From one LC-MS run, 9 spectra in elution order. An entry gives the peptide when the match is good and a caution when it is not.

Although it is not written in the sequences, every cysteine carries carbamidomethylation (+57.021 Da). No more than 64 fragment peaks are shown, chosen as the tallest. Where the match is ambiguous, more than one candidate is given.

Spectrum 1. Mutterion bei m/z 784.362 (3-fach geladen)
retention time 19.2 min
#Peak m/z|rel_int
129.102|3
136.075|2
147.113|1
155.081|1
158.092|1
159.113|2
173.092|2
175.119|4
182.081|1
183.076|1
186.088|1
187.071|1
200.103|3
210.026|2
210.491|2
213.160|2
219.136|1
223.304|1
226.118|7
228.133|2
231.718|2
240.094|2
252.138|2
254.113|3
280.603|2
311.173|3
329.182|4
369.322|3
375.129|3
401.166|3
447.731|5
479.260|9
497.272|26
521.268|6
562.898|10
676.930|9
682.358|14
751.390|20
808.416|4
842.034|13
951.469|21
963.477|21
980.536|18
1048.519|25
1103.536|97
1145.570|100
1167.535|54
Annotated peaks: nothing assigned
Suggested sequence: not identified

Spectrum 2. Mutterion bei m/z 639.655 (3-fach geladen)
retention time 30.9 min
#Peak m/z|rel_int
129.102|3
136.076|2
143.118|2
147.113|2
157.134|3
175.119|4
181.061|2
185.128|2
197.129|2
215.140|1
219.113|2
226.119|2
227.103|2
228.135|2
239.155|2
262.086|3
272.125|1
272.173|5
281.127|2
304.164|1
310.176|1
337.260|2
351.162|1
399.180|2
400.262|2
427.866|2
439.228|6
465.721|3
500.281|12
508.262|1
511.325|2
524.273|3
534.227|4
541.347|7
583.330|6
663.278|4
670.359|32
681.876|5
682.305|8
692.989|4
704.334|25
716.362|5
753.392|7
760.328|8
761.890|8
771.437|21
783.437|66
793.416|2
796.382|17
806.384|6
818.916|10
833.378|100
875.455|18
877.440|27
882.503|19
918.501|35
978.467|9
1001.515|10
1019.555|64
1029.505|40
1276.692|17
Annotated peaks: nothing assigned
Suggested sequence: not identified

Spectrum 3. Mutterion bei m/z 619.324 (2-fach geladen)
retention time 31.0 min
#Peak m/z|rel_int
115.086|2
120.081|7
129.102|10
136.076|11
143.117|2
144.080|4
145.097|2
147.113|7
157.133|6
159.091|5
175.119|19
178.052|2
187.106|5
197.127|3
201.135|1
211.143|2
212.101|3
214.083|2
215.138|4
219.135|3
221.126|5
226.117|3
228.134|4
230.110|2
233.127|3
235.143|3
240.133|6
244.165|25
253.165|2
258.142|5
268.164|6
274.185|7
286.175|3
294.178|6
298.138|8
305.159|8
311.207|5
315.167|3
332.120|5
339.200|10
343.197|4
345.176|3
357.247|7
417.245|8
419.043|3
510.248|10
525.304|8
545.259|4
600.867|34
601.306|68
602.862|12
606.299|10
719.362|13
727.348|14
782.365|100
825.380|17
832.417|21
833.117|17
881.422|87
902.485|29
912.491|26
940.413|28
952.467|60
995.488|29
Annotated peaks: imm. Y (136.08), a2 (157.13), y1 (175.12), internal AVS-H2O (240.13), internal AVS (258.14), b3-H2O (268.16), b3 (286.18), b4-H2O (339.20), y3 (417.25), b6-H2O (525.30), y6 (782.37), y7 (881.42), y8 (952.47)
Suggested sequence: ALTAVSYDELR
Est. probability: 0.80
Close rivals: none of these (0.20)

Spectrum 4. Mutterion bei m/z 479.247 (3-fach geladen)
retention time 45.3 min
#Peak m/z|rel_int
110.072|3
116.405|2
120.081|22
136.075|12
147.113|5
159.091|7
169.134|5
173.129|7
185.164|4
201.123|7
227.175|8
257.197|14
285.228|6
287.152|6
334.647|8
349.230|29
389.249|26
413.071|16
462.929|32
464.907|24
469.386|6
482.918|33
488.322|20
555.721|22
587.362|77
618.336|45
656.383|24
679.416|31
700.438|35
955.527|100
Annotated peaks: nothing assigned
Suggested sequence: not identified

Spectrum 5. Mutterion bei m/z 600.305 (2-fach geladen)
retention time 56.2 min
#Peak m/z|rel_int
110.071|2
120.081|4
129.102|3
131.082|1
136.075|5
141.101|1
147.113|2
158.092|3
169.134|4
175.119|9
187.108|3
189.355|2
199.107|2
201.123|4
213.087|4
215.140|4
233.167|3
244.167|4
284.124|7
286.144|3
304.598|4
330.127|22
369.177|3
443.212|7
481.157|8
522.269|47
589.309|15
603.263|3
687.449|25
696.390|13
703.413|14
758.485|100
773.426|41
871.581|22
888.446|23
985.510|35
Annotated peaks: y1-NH3 (158.09), y1 (175.12), a2 (187.11), internal PDA (284.12), y4 (589.31), y6 (773.43), y8 (985.51)
Suggested sequence: DVPDALVEWR
Est. probability: 0.85
Close rivals: none of these (0.15)
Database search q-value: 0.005

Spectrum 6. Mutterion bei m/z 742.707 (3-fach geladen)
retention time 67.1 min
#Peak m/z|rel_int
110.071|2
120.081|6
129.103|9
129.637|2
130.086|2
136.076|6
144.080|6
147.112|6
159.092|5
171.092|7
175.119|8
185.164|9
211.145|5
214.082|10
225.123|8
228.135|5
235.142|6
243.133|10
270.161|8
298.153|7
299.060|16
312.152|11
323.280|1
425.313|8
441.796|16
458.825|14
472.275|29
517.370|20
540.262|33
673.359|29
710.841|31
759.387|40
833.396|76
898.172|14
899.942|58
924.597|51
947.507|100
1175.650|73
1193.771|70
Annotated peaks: nothing assigned
Suggested sequence: none found

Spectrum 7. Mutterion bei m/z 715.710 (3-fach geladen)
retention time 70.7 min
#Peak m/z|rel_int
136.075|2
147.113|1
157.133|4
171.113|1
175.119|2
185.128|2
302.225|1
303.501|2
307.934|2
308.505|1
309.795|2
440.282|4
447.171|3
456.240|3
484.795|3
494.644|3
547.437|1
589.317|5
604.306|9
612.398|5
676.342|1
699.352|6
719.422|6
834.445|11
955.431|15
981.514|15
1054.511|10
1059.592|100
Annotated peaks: a2 (157.13), y1 (175.12), b2 (185.13), internal STEE (447.17), y7 (719.42), y8 (834.45), y10 (1059.59)
Suggested sequence: ALSTEEVEQVPKDFAAAALR
Est. probability: 0.90
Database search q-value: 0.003

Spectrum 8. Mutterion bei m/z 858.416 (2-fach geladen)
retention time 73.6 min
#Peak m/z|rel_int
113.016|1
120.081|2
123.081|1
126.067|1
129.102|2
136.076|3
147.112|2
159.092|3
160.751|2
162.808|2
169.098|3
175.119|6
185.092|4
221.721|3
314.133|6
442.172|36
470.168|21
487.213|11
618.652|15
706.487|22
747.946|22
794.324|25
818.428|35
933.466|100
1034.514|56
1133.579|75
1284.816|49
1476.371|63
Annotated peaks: nothing assigned
Suggested sequence: unknown

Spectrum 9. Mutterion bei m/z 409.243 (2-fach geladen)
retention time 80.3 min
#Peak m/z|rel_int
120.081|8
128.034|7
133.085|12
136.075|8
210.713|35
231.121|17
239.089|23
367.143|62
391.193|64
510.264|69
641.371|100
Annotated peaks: nothing assigned
Suggested sequence: no confident match

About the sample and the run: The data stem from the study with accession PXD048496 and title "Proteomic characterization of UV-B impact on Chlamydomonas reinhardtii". This one is from Chlamydomonas reinhardtii. Sample conditions: material: cells, membrane-enriched pellet; treatment: UV-B; time: 16 h; medium: High Salt Medium. Digestion: trypsin. MS used: Q Exactive HF.